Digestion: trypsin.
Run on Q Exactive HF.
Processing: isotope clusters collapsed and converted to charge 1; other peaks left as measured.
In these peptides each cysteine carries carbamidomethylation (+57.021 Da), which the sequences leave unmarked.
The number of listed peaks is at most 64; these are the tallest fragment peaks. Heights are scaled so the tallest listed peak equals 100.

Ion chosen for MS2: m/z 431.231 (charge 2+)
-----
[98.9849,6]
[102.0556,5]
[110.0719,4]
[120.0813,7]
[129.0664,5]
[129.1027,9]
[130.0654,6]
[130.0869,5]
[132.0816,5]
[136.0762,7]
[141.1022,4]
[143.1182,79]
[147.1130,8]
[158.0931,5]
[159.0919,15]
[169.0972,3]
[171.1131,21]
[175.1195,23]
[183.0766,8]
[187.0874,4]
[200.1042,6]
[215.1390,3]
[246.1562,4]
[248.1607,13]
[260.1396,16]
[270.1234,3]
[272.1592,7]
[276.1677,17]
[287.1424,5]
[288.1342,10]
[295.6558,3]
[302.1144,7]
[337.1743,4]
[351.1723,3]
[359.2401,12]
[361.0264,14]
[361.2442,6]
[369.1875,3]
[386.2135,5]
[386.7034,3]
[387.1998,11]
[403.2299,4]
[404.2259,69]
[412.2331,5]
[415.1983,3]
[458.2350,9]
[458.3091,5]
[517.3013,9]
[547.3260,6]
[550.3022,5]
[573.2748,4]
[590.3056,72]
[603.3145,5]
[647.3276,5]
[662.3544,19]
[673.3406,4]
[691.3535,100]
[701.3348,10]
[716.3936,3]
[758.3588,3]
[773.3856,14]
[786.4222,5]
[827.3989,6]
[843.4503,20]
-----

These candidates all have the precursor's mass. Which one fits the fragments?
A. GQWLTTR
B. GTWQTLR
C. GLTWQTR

It is C, GLTWQTR. b and y ions matched to peaks: 2 for A, 2 for B and 8 for C.

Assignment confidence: 99%
Ion assignments: 175.1195 y1 | 276.1677 y2 | 404.2259 y3 | 590.3056 y4 | 295.6558 y4++ | 691.3535 y5 | 171.1131 b2 | 272.1592 b3 | 158.0931 y1-NH3 | 386.2135 y3-H2O | 387.1998 y3-NH3 | 573.2748 y4-NH3 | 287.1424 y4-NH3++ | 673.3406 y5-H2O | 337.1743 y5-H2O++ | 786.4222 y6-H2O | 143.1182 a2 | 215.1390 internal LT | 260.1396 internal TW-CO | 270.1234 internal TW-H2O | 288.1342 internal TW | 159.0919 immonium W